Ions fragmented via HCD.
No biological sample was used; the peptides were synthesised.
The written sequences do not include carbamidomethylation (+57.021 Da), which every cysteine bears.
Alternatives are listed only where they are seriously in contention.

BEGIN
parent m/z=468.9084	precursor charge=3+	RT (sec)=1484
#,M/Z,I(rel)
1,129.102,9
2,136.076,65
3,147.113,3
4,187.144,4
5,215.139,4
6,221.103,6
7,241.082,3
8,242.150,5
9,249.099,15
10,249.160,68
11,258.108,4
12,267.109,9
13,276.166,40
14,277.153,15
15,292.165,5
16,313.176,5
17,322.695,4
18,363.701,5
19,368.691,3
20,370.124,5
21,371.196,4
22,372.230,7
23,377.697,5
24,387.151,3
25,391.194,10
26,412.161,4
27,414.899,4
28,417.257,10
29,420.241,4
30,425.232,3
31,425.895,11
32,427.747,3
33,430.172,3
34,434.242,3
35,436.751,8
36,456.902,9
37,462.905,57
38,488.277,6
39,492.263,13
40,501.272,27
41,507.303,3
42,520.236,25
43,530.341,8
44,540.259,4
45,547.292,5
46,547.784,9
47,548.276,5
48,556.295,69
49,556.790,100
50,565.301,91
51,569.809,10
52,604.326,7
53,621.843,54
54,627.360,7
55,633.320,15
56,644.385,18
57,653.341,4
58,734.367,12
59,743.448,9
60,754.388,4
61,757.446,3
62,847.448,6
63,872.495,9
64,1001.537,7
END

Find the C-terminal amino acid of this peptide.
Arginine (R)

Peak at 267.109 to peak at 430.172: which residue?
The gap comes to 163.063. The residue that fits is tyrosine (Y), residue mass 163.063.

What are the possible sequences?
EHYKITLEDTR
Match probability: 99%

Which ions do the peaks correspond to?
y2 276.166, y3 391.194, y4 520.236, y5 633.320, y6 734.367, y7 847.448, y8^2+ 488.277, y9^2+ 569.809, y10^3+ 425.895, b2 267.109, b3 430.172, b2-H2O 249.099, b3-H2O 412.161, b4-H2O 540.259, b5-H2O 653.341, b6-H2O 754.388, b6-H2O^2+ 377.697, b7-H2O^2+ 434.242, p-H2O^3+ 462.905, imm Y 136.076
Apparently also in the isolation window: YLQEEVNINRK/3 at m/z 469.25, with y1 147.113, b2 277.153, y3 417.257, y4 530.341, y5 644.385, y6 743.448, y7 872.495, y8 1001.537